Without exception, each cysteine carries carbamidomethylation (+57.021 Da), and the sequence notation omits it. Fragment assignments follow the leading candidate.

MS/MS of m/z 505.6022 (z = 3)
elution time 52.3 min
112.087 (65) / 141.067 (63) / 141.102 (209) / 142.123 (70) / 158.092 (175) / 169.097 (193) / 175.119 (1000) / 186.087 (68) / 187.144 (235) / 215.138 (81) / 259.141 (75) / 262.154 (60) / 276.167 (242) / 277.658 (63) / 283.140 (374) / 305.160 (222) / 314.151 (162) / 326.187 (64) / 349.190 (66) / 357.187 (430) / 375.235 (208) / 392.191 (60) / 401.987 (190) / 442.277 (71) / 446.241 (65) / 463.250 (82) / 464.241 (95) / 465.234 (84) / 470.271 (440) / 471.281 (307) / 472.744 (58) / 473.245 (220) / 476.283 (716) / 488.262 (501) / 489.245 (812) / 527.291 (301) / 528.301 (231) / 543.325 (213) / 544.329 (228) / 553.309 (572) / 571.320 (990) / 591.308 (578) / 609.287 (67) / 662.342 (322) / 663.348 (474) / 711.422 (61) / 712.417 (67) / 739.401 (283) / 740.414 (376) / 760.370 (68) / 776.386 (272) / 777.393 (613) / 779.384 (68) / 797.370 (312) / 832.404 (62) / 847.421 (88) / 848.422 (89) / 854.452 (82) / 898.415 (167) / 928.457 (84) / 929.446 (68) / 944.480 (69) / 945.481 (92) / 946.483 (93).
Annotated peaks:
m/z 175.119: y1
m/z 276.167: y2
m/z 375.235: y3
m/z 476.283: y4
m/z 591.308: y5
m/z 662.342: y6
m/z 776.386: y7
m/z 847.421: y8
m/z 944.480: y9
m/z 472.744: y9^2
m/z 357.187: b3
m/z 470.271: b4
m/z 571.320: b5
m/z 739.401: b7
m/z 158.092: y1-NH3
m/z 259.141: y2-NH3
m/z 553.309: b5-H2O
m/z 442.277: a4
m/z 543.325: a5
m/z 141.102: int(PA-CO)
m/z 169.097: int(PA)
m/z 186.087: int(AN)
m/z 187.144: int(IT-CO)
m/z 215.138: int(IT)
m/z 283.140: int(PAN)
m/z 112.087: imm R-NH3
m/z 848.422: y8 13C
First choice: RAEITPANADTVTR - 99%
Formula: C62H107N21O23
Calculated mass: 1513.7849 Da
Mass error: -0.1 ppm
Intensity explained: 55%
Bonds covered: 11 of 13
Protein match: 2,3,4,5-tetrahydropyridine-2,6-dicarboxylate N-succinyltransferase (dapD, Q8X8Y7)
Species: Escherichia coli
Observed mass: 1513.785 Da
Order not shown by the fragments: R1-E3

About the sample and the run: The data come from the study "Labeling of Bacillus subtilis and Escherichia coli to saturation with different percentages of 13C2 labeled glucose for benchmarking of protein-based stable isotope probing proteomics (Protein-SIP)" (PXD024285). The study covers Escherichia coli and Bacillus subtilis subsp. subtilis 6051-HGW. Digested with trypsin. Measured on Q Exactive Plus (HCD).